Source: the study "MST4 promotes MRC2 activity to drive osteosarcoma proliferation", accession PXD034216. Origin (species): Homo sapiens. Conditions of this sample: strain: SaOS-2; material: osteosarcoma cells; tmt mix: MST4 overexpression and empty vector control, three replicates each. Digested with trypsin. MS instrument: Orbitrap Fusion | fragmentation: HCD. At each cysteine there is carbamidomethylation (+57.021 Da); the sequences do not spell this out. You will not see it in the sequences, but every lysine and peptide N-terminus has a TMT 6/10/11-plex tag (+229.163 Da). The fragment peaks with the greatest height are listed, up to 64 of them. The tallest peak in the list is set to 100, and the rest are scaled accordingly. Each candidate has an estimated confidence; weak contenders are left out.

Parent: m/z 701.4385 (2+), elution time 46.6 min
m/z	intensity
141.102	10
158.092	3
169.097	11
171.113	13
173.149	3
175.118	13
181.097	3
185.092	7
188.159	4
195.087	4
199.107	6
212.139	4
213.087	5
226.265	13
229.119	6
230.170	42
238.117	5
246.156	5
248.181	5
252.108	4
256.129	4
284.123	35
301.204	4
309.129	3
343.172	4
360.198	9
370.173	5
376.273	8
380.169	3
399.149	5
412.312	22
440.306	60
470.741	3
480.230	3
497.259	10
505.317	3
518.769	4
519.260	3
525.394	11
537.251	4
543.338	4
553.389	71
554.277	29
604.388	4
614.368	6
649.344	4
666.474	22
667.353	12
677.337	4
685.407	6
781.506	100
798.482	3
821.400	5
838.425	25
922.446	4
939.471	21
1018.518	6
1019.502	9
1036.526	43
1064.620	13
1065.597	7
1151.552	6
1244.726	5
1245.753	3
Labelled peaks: 376.273 [y1], 505.317 [y2], 604.388 [y3], 301.204 [b1], 543.338 [b3], 614.368 [b4], 685.407 [b5], 798.482 [b6], 230.170 [whole tag]
Candidate peptides:
* ALEAALVEK (probable)
Calculated monoisotopic mass: 1400.8645 Da
Cleavages seen: 7 of 8
Precursor neutral mass: 1400.862 Da
Order taken from the database: L2-E3